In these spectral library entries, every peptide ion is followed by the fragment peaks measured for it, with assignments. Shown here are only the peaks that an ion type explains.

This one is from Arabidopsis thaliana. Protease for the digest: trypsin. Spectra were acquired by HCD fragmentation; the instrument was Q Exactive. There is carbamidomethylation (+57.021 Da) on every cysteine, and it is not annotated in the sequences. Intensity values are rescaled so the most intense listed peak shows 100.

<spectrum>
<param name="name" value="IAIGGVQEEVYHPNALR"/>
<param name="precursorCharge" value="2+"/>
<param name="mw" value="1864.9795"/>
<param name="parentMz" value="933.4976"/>
<mz>157.133 175.119 185.128 228.134 299.171 570.335 707.400 870.459 969.528 1098.572 1227.605 1338.635 1355.676 1568.782</mz>
<int>16 25 31 14 22 100 19 46 29 22 38 18 25 29</int>
<ion>"a2" "y1" "b2" "int(IGG)" "int(NAL)" "y5" "y6" "y7" "y8" "y9" "y10" "y11-NH3" "y11" "y14"</ion>
</spectrum>
Match probability: 99%